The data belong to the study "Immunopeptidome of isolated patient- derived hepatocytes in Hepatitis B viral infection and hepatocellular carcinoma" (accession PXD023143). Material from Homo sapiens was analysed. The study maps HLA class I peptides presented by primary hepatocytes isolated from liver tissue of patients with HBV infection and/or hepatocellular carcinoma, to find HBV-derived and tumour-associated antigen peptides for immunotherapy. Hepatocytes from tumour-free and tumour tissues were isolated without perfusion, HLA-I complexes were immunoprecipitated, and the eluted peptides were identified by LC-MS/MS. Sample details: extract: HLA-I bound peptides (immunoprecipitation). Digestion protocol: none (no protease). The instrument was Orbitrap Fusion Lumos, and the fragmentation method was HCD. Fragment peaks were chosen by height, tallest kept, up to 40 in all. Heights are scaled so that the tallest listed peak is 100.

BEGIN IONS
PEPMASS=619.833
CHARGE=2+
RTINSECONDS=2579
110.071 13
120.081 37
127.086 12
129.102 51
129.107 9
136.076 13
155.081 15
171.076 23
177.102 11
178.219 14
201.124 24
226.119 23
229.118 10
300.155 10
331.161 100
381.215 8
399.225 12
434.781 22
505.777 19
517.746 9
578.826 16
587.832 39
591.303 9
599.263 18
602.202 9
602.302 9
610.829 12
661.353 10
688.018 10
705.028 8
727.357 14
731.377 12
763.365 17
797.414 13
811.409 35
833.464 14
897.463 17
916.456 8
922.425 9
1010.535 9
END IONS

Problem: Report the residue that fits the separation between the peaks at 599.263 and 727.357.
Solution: A gap of 128.094 fits lysine (K), residue mass 128.095.

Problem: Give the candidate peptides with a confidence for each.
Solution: EVIGLKGM[+15.9949]GRY (prob. 0.99)

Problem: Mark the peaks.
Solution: 587.832 is p-CH4SO++; 201.124 is a2; 505.777 is y9++; 599.263 is y5; 897.463 is y8; 833.464 is y8-CH4SO; 727.357 is y6; 136.076 is imm Y; 399.225 is b4; 610.829 is p-H2O++; 229.118 is b2; 381.215 is b4-H2O

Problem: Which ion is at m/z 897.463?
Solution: The peak at m/z 897.463 is y8: the last 8 residues (GLKGMGRY), charge 1+.

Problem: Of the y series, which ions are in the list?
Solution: y5, y6, y8 and y9.